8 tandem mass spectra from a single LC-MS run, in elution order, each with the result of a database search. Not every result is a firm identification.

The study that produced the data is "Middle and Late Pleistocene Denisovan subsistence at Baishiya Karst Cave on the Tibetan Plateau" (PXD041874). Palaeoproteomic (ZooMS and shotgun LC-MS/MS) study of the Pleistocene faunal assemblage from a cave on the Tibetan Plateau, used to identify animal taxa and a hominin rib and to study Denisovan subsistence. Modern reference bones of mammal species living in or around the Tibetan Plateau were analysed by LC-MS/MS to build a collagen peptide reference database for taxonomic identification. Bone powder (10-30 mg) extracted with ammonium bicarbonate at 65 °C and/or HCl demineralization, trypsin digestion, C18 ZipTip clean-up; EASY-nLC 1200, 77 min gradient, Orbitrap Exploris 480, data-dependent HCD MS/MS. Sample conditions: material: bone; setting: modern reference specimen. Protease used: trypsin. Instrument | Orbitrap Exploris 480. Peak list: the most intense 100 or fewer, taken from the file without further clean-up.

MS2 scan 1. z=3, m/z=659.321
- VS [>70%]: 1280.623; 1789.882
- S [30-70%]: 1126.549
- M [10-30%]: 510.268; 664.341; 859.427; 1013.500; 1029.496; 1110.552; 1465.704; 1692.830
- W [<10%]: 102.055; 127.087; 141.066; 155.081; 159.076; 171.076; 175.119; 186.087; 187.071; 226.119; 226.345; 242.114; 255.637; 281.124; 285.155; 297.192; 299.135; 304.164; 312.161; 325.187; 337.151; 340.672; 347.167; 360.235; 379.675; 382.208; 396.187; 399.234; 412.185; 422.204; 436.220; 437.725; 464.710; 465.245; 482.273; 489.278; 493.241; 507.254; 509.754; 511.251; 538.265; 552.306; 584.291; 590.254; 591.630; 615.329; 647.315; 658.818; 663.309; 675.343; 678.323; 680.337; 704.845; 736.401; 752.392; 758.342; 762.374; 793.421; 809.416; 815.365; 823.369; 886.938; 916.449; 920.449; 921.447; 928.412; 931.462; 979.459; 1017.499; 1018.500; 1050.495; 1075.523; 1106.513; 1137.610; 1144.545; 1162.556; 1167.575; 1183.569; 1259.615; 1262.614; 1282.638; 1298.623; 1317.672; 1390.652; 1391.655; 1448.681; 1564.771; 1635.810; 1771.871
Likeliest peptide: GEPGAVGQPGPP[Oxidation]GPSGEEGKR
Match confidence: toss-up
Not ruled out: GEPGAVGQP[Oxidation]GPPGPSGEEGKR [long shot]
Measured neutral mass: 1974.941 Da
Peak assignments for the first candidate: 102.055 = immonium E, 127.087 = PG-CO internal, 155.081 = PG internal, 159.076 = a2, 171.076 = P[Oxidation]G internal, 175.119 = y1, 186.087 = GQ internal, 187.071 = b2, 226.119 = QP internal, 242.114 = GPS internal, 285.155 = VGQ internal, 299.135 = GPSG internal, 325.187 = PGAV internal, 360.235 = y3, 382.208 = VGQP internal, 412.185 = b5, 422.204 = PGPP[Oxidation]G internal, 489.278 = y4, 493.241 = b6-H2O, 510.268 = PGAVGQ internal, 511.251 = b6, 675.343 = y6, 678.323 = b8-H2O, 704.845 = y14^2, 762.374 = y7, 859.427 = y8, 886.938 = y19-NH3^2, 916.449 = y9, 1029.496 = y10, 1126.549 = y11, 1183.569 = y12, 1262.614 = y13-H2O, 1280.623 = y13, 1391.655 = y14-NH3, 1448.681 = y15-NH3, 1465.704 = y15, 1564.771 = y16, 1635.810 = y17, 1692.830 = y18, 1771.871 = y19-H2O, 1789.882 = y19

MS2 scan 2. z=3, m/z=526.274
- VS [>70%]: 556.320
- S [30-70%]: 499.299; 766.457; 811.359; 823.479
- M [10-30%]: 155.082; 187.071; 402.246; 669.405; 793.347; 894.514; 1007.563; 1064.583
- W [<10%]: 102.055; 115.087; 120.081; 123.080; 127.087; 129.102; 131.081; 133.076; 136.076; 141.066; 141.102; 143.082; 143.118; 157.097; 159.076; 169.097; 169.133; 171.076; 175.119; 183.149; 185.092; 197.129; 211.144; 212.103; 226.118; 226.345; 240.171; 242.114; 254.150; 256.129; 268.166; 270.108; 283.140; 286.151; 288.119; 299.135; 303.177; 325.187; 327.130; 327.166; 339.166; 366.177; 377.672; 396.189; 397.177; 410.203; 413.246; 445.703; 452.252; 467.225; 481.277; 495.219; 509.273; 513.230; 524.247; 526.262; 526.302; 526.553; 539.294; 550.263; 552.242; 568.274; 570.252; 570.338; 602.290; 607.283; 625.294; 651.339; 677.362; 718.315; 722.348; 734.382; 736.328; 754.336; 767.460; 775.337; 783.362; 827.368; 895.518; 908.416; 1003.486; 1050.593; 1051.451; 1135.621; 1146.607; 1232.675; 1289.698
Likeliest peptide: GETGPAGP[Oxidation]AGPIGPVGAR
Match confidence: very likely
PTMs: oxidation on P8; Share of listed intensity explained: 87%; Measured neutral mass: 1575.800 Da
Peak assignments: 102.055 = immonium E, 127.087 = GP-CO internal, 129.102 = VG-CO internal, 141.102 = PA-CO internal, 143.082 = GP[Oxidation]-CO internal, 155.082 = GP internal, 157.097 = VG internal, 159.076 = a2, 169.097 = PA internal, 169.133 = PV-CO internal, 171.076 = GP[Oxidation] internal, 175.119 = y1, 183.149 = PI-CO internal, 185.092 = P[Oxidation]A internal, 187.071 = b2, 197.129 = PV internal, 211.144 = PI internal, 226.118 = GPA internal, 242.114 = AGP[Oxidation] internal, 254.150 = GPV internal, 256.129 = TGP internal, 268.166 = GPI internal, 270.108 = b3-H2O, 283.140 = GPAG internal, 286.151 = y3-NH3, 288.119 = b3, 299.135 = GP[Oxidation]AG internal, 303.177 = y3, 325.187 = GPIG internal, 327.130 = b4-H2O, 327.166 = TGPA internal, 339.166 = PAGP[Oxidation] internal, 402.246 = y4, 410.203 = PAGP[Oxidation]A internal, 452.252 = P[Oxidation]AGPI internal, 467.225 = PAGP[Oxidation]AG internal, 495.219 = b6-H2O, 499.299 = y5, 509.273 = P[Oxidation]AGPIG internal, 513.230 = b6, 539.294 = y6-NH3, 552.242 = b7-H2O, 556.320 = y6, 570.252 = b7, 669.405 = y7, 736.328 = b9-H2O, 754.336 = b9, 766.457 = y8, 767.460 = y8 iso1, 783.362 = a10, 793.347 = b10-H2O, 811.359 = b10, 823.479 = y9, 894.514 = y10, 895.518 = y10 iso1, 908.416 = b11, 1003.486 = b12-H2O, 1007.563 = y11, 1064.583 = y12, 1135.621 = y13, 1232.675 = y14, 1289.698 = y15

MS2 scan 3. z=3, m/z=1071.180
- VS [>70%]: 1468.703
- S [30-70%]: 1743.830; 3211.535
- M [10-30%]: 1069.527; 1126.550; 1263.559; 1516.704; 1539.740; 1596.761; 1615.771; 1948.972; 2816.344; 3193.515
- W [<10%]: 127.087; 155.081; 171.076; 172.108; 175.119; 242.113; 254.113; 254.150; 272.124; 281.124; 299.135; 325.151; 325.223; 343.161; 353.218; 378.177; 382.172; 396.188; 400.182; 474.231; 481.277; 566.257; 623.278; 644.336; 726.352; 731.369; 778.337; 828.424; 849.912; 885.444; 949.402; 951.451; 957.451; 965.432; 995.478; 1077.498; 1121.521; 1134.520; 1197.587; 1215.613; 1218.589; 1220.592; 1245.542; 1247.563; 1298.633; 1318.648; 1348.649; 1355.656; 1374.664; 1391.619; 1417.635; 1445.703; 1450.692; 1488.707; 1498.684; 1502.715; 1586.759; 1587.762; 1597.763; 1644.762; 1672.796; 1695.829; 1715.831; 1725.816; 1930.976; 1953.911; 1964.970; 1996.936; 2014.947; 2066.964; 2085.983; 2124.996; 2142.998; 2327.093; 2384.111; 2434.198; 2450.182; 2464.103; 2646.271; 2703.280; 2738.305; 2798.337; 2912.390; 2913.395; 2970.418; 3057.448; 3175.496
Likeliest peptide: GPSGPP[Oxidation]GPDGNKGEPGVVGAP[Oxidation]GTAGPSGPSGLP[Oxidation]GER
Match confidence: likely
Measured neutral mass: 3210.518 Da
Peak assignments: 127.087 = a2, 155.081 = b2, 171.076 = P[Oxidation]G internal, 175.119 = y1, 242.113 = b3, 254.113 = P[Oxidation]GT-H2O internal, 254.150 = PGV internal, 272.124 = P[Oxidation]GT internal, 281.124 = b4-H2O, 299.135 = b4, 325.151 = GPP[Oxidation]G internal, 343.161 = AP[Oxidation]GT internal, 353.218 = PGVV internal, 378.177 = b5-H2O, 396.188 = b5, 400.182 = P[Oxidation]GTAG internal, 474.231 = y4, 481.277 = PGVVGA internal, 566.257 = b7, 623.278 = b14-H2O^2, 644.336 = y6, 731.369 = y7, 778.337 = b9, 828.424 = y8, 885.444 = y9, 949.402 = b11, 957.451 = b22^2, 1069.527 = y11, 1077.498 = b12, 1126.550 = y12, 1134.520 = b13, 1197.587 = y13, 1245.542 = b14-H2O, 1263.559 = b14, 1298.633 = y14, 1355.656 = y15, 1417.635 = b16, 1450.692 = y16-H2O, 1468.703 = y16, 1488.707 = a17, 1498.684 = b17-H2O, 1516.704 = b17, 1539.740 = y17, 1596.761 = y18, 1597.763 = y18 iso1, 1615.771 = b18, 1672.796 = b19, 1695.829 = y19, 1715.831 = a20, 1725.816 = b20-H2O, 1743.830 = b20, 1930.976 = y22-H2O, 1948.972 = y22, 1996.936 = b23-H2O, 2014.947 = b23, 2085.983 = b24, 2124.996 = b25-H2O, 2142.998 = b25, 2327.093 = b27, 2384.111 = b28, 2434.198 = y27, 2646.271 = y29, 2703.280 = y30, 2738.305 = b32, 2798.337 = y31-H2O, 2816.344 = y31, 2970.418 = y33, 3057.448 = y34, 3211.535 = p

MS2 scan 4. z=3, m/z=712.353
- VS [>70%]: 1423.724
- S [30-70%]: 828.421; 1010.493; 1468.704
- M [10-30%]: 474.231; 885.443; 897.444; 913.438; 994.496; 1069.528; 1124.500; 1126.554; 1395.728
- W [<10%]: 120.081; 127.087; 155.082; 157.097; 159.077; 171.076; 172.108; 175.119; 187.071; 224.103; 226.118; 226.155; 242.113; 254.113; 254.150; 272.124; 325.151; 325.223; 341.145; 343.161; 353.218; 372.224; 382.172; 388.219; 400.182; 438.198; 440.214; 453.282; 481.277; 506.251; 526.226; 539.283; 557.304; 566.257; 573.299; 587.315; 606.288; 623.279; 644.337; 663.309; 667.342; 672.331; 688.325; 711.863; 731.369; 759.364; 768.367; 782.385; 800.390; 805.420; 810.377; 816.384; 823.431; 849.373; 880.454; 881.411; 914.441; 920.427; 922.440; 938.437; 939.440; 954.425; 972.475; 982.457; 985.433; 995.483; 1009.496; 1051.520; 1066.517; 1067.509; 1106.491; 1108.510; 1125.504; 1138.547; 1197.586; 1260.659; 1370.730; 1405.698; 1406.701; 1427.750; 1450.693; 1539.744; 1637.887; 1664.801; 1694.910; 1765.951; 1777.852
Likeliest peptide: GEPGVVGAP[Oxidation]GTAGPSGPSGLP[Oxidation]GER
Match confidence: likely
Measured neutral mass: 2134.037 Da
Peak assignments: 159.077 = a2, 175.119 = y1, 187.071 = b2, 226.118 = AGP internal, 242.113 = GAP[Oxidation] internal, 254.113 = P[Oxidation]GT-H2O internal, 254.150 = PGV internal, 272.124 = P[Oxidation]GT internal, 341.145 = b4, 343.161 = AP[Oxidation]GT internal, 353.218 = PGVV internal, 400.182 = P[Oxidation]GTAG internal, 440.214 = b5, 474.231 = y4, 481.277 = PGVVGA internal, 539.283 = b6, 587.315 = y5, 644.337 = y6, 667.342 = b8, 731.369 = y7, 828.421 = y8, 885.443 = y9, 972.475 = y10, 1009.496 = b12, 1051.520 = y11-H2O, 1066.517 = b13, 1069.528 = y11, 1126.554 = y12, 1197.586 = y13, 1450.693 = y16-H2O, 1468.704 = y16, 1539.744 = y17

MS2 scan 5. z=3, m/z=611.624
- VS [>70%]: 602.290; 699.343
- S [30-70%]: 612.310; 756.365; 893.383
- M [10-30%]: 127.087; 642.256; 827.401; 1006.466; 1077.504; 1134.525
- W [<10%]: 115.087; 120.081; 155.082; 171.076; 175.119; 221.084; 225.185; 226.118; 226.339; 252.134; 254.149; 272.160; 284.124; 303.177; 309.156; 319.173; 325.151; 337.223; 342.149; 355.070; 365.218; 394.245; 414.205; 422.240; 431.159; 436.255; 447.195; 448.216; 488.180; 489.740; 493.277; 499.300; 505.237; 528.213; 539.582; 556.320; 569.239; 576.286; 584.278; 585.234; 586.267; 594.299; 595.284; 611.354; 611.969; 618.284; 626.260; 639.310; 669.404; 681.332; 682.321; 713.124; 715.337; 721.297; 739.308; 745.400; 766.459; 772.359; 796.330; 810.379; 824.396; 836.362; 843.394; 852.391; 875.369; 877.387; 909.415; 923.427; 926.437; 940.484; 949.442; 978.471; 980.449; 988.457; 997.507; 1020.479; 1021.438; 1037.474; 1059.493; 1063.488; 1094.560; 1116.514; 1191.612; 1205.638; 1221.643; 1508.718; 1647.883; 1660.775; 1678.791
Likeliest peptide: GPP[Oxidation]GP[Oxidation]M[Oxidation]GPPGLAGPPGESGR
Match confidence: toss-up
Measured neutral mass: 1831.850 Da
Peak assignments: 127.087 = a2, 155.082 = b2, 171.076 = P[Oxidation]G internal, 175.119 = y1, 226.118 = AGP internal, 252.134 = GPP internal, 284.124 = P[Oxidation]GP[Oxidation] internal, 309.156 = GPPG internal, 319.173 = y3, 325.151 = b4, 365.218 = PPGL internal, 414.205 = y9^2, 431.159 = P[Oxidation]GP[Oxidation]M[Oxidation] internal, 436.255 = PPGLA internal, 448.216 = y4, 488.180 = P[Oxidation]GP[Oxidation]M[Oxidation]G internal, 493.277 = PPGLAG internal, 505.237 = y5, 528.213 = PP[Oxidation]GP[Oxidation]M[Oxidation] internal, 569.239 = P[Oxidation]M[Oxidation]GPPG internal, 584.278 = y6-H2O, 585.234 = b6, 602.290 = y6, 642.256 = b7, 681.332 = y7-H2O, 682.321 = y7-NH3, 699.343 = y7, 721.297 = b8-H2O, 739.308 = b8, 756.365 = y8, 772.359 = b9-CH4SO, 810.379 = y9-NH3, 827.401 = y9, 836.362 = b9, 875.369 = b10-H2O, 893.383 = b10, 940.484 = y10, 978.471 = a11, 988.457 = b11-H2O, 997.507 = y11, 1006.466 = b11, 1059.493 = b12-H2O, 1077.504 = b12, 1094.560 = y12, 1116.514 = b13-H2O, 1134.525 = b13, 1191.612 = y13, 1508.718 = y16, 1660.775 = y18-H2O, 1678.791 = y18

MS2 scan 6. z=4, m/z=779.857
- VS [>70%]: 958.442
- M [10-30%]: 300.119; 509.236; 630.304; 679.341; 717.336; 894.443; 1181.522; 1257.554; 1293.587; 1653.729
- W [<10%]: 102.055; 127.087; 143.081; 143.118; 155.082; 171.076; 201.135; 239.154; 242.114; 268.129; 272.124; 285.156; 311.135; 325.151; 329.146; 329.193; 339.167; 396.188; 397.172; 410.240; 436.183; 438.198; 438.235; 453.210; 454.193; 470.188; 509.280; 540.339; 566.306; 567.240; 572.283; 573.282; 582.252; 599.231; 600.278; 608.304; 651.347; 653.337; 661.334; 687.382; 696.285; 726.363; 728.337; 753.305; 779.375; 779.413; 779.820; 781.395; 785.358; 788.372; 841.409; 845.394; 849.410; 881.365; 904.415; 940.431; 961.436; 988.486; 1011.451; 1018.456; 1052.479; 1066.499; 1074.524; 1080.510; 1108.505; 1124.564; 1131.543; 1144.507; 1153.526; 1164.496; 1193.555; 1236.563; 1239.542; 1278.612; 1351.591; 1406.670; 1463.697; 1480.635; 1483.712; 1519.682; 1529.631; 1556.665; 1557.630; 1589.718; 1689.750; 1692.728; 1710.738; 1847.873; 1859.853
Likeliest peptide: GLP[Oxidation]GPP[Oxidation]GAP[Oxidation]GPQGFQGPP[Oxidation]GEP[Oxidation]GEP[Oxidation]GASGPM[Oxidation]GPR
Match confidence: toss-up
Not ruled out: GLP[Oxidation]GPP[Oxidation]GAP[Oxidation]GPQGFQGPP[Oxidation]GEP[Oxidation]GEP[Oxidation]GASGP[Oxidation]MGPR [long shot]
Measured neutral mass: 3115.399 Da
Peak assignments for the first candidate: 102.055 = immonium E, 127.087 = GP-CO internal, 143.081 = P[Oxidation]G-CO internal, 143.118 = a2, 155.082 = GP internal, 171.076 = P[Oxidation]G internal, 242.114 = P[Oxidation]GA internal, 268.129 = P[Oxidation]GP internal, 300.119 = P[Oxidation]GE internal, 325.151 = GPP[Oxidation]G internal, 329.146 = P[Oxidation]GAS internal, 329.193 = y3, 339.167 = PP[Oxidation]GA internal, 396.188 = P[Oxidation]GPQ internal, 397.172 = PP[Oxidation]GE internal, 410.240 = a5, 438.198 = P[Oxidation]GPP[Oxidation]G internal, 438.235 = b5, 453.210 = P[Oxidation]GPQG internal, 470.188 = P[Oxidation]GEP[Oxidation]G internal, 509.236 = P[Oxidation]GPP[Oxidation]GA internal, 509.280 = y5-CH4SO, 566.306 = y6-CH4SO, 567.240 = PP[Oxidation]GEP[Oxidation]G internal, 573.282 = y5, 599.231 = P[Oxidation]GEP[Oxidation]GE internal, 600.278 = P[Oxidation]GPQGF internal, 608.304 = b7, 630.304 = y6, 651.347 = a8, 653.337 = y7-CH4SO, 661.334 = b8-H2O, 679.341 = b8, 717.336 = y7, 781.395 = y9-CH4SO, 788.372 = y8, 845.394 = y9, 849.410 = b10, 894.443 = y10-CH4SO, 940.431 = y10-H2O, 958.442 = y10, 1074.524 = b12, 1080.510 = y12-CH4SO, 1131.543 = b13, 1144.507 = y12, 1193.555 = y13-CH4SO, 1239.542 = y13-H2O, 1257.554 = y13, 1278.612 = b14, 1406.670 = b15, 1463.697 = b16, 1556.665 = y16, 1589.718 = y17-CH4SO, 1653.729 = y17, 1692.728 = y18-H2O, 1710.738 = y18, 1859.853 = b20

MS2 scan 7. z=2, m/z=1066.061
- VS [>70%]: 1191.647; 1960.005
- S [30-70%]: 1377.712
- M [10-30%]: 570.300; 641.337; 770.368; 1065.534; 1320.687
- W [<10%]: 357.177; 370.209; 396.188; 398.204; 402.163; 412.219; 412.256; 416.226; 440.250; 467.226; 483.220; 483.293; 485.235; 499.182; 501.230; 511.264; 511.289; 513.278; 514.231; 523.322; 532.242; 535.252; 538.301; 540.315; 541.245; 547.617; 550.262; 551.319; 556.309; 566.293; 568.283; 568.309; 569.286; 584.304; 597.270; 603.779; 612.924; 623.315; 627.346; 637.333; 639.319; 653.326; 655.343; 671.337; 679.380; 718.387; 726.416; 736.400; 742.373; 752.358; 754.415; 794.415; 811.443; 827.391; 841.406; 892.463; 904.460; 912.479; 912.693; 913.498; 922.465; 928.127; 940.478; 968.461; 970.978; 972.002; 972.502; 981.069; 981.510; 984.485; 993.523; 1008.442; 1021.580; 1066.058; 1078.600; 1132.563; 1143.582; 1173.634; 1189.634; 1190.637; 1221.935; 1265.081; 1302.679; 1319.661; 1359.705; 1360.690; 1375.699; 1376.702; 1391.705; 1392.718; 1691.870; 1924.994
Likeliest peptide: GLP[Oxidation]GVAGSVGEP[Oxidation]GPLGIAGPP[Oxidation]GAR
Match confidence: likely
Measured neutral mass: 2130.107 Da
Peak assignments: 398.204 = P[Oxidation]GVAG internal, 412.256 = a5, 416.226 = y4, 440.250 = b5, 483.293 = a6, 485.235 = P[Oxidation]GVAGS internal, 511.289 = b6, 513.278 = y5, 540.315 = a7, 551.319 = P[Oxidation]GPLGI internal, 568.309 = b7, 570.300 = y6, 627.346 = a8, 637.333 = b8-H2O, 641.337 = y7, 655.343 = b8, 726.416 = a9, 736.400 = b9-H2O, 754.415 = b9, 794.415 = y9-NH3, 912.479 = a11, 922.465 = b11-H2O, 940.478 = b11, 972.002 = y22-H2O^2, 972.502 = y22-H2O^2 iso1, 1021.580 = y11, 1066.058 = p^2, 1078.600 = y12, 1191.647 = y13, 1302.679 = b15-H2O, 1320.687 = b15, 1359.705 = b16-H2O, 1360.690 = y15-NH3, 1377.712 = b16, 1691.870 = y19

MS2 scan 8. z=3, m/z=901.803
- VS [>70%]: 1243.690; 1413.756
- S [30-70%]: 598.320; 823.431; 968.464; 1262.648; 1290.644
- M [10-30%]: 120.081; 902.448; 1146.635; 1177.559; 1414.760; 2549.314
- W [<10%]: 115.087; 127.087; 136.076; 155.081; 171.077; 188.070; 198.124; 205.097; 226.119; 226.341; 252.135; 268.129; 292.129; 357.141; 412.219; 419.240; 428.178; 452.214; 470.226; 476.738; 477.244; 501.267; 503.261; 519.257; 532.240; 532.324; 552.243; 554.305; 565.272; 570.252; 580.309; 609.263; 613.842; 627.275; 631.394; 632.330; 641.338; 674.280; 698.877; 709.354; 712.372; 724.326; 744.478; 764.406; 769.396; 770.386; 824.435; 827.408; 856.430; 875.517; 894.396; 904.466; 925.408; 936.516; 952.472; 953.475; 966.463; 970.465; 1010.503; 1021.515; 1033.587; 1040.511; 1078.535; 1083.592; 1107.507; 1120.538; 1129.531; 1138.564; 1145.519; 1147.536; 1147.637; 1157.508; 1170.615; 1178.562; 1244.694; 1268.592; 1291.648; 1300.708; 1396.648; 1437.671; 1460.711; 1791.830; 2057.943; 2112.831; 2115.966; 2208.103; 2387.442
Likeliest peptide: GPP[Oxidation]GRP[Oxidation]GLP[Oxidation]GADGLP[Oxidation]GPP[Oxidation]GTMLVLPFR
Match confidence: likely
Measured neutral mass: 2702.387 Da
Peak assignments: 120.081 = immonium F, 127.087 = a2, 155.081 = b2, 171.077 = P[Oxidation]G internal, 268.129 = b3, 357.141 = P[Oxidation]GAD internal, 419.240 = y3, 503.261 = b11^2, 532.324 = y4, 631.394 = y5, 744.478 = y6, 764.406 = b8, 770.386 = b17-H2O^2, 875.517 = y7, 1033.587 = y9, 1120.538 = b12, 1146.635 = y10, 1147.637 = y10 iso1, 1177.559 = b13, 1178.562 = b13 iso1, 1243.690 = y11, 1244.694 = y11 iso1, 1262.648 = a14, 1290.644 = b14, 1291.648 = b14 iso1, 1300.708 = y12, 1413.756 = y13, 1414.760 = y13 iso1, 1460.711 = b16, 2549.314 = y25